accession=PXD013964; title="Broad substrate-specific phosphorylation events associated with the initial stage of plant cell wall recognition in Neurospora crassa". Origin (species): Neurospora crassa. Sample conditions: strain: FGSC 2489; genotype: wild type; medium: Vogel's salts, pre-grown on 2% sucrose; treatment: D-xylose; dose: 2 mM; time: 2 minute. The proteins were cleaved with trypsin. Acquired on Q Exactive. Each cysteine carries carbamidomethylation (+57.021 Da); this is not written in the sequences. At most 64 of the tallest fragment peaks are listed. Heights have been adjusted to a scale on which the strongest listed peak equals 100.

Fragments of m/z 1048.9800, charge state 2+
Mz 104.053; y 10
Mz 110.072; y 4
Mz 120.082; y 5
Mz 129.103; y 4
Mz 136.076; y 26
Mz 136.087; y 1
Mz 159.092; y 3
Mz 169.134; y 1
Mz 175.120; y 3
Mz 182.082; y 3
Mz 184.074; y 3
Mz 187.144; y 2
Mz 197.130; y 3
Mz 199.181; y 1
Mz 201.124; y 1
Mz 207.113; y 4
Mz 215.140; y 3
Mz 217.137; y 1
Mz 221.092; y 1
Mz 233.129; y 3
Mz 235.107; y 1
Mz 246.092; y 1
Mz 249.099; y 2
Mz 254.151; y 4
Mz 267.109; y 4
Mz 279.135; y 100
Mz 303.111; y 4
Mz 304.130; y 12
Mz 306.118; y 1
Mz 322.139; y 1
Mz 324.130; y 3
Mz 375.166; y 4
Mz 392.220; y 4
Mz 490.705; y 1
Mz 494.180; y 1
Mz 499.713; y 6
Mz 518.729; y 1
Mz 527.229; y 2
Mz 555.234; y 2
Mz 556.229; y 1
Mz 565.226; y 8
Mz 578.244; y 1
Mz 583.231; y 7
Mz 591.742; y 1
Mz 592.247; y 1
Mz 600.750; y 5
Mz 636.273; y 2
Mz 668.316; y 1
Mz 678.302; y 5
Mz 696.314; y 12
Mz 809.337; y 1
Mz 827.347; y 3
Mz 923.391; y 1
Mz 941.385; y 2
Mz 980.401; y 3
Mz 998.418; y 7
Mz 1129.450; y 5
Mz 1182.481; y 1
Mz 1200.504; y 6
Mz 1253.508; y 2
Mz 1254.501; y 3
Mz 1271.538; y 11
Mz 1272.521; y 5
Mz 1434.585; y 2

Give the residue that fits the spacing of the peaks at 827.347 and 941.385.
The residue matching the gap of 114.038 is asparagine (N), residue mass 114.043.

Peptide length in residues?
The peptide has 20 residues.

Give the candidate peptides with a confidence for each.
EHGMGAIMNGMAAYGTLIPY - 0.99

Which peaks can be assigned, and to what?
immonium M = 104.053; immonium H = 110.072; immonium Y = 136.076; y1 = 182.082; internal TL-CO = 187.144; internal TL-H2O = 197.130; internal AY-CO = 207.113; internal TL = 215.140; internal YG = 221.092; internal AY = 235.107; internal MN = 246.092; b2-H2O = 249.099; b2 = 267.109; y2 = 279.135; internal MNG = 303.111; internal YGT-H2O = 304.130; b3-H2O = 306.118; internal YGT = 322.139; b3 = 324.130; y3 = 392.220; b10-H2O²⁺ = 490.705; b5-H2O = 494.180; b10²⁺ = 499.713; a6 = 555.234; b11-H2O²⁺ = 556.229; b11²⁺ = 565.226; b6 = 583.231; b12-H2O²⁺ = 591.742; b12-NH3²⁺ = 592.247; b12²⁺ = 600.750; b13²⁺ = 636.273; a7 = 668.316; b7-H2O = 678.302; b7 = 696.314; b8-H2O = 809.337; b8 = 827.347; b9-H2O = 923.391; b9 = 941.385; b10-H2O = 980.401; b10 = 998.418; b11 = 1129.450; b12-H2O = 1182.481; b12 = 1200.504; b13-H2O = 1253.508; b13-NH3 = 1254.501; b13 = 1271.538; b14 = 1434.585

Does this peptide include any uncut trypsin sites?
No missed cleavages.

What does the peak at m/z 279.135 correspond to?
The ion y2 accounts for m/z 279.135: the last 2 residues (PY), charge 1+.

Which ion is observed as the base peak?
The peak at m/z 279.135 is y2: the last 2 residues (PY), charge 1+.